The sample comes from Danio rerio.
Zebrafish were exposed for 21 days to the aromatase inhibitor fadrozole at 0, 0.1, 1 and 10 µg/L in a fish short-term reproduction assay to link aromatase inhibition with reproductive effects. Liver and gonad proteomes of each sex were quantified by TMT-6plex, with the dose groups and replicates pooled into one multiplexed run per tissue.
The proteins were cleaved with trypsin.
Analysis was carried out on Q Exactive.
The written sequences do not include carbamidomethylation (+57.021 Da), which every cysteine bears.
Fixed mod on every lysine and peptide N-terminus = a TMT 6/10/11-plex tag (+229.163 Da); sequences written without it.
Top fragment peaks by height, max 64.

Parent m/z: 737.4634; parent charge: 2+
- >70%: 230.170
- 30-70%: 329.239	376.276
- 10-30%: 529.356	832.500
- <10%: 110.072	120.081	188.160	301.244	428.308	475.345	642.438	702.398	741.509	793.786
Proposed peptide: VVTIVEEVK (confidence 0.99)
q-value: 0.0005
Protein: Keratin 91 (krt91, Q6DHB6)
Location: 443-451
Protein's organism: Danio rerio
Observed mass: 1472.912 Da
Order not shown by the fragments: none
Marked peaks: 230.170: intact tag; 301.244: a1; 329.239: b1; 376.276: y1; 428.308: b2; 475.345: y2; 529.356: b3; 642.438: b4; 741.509: b5; 832.500: y5